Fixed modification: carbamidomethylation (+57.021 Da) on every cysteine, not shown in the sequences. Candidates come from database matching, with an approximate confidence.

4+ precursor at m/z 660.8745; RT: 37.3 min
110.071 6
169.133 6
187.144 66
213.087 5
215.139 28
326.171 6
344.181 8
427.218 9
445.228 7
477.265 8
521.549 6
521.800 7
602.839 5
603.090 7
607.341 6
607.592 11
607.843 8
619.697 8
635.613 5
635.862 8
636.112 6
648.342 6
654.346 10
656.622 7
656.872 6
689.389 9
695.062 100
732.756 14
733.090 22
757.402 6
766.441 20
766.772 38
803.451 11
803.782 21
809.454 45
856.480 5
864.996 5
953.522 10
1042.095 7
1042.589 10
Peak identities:
y16++	864.996
y17+++	619.697
y19++	1042.095
y19+++	695.062
y20+++	732.756
y21+++	766.441
y22+++	809.454
y22++++	607.341
y23++++	635.613
b2	215.139
b3	344.181
b4	445.228
y16-NH3++	856.480
b3-H2O	326.171
b4-H2O	427.218
a2	187.144
precursor-NH3++++	656.622
y22++++ 13C	607.592
y22++++ 13C2	607.843
y23++++ 13C	635.862
y23++++ 13C2	636.112
precursor-NH3++++ 13C	656.872
y20+++ 13C	733.090
y21+++ 13C	766.772
y19++ 13C	1042.589
Top candidate: TLETLPEKSVVGTSSLRRAAQLQR
Probability correct: 90%
Could also be: none
Mods: none
Elemental formula: C112H198N36O37
Theoretical neutral mass: 2639.4719 Da
Precursor mass error: -1.1 ppm
Backbone bonds with an ion: 7 of 23
Protein: Porphobilinogen deaminase (HMBS, P08397)
Position in protein: 133-156
Species: Homo sapiens

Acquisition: Taxonomy: Homo sapiens. The protease here was trypsin. The experiment used HCD for fragmentation.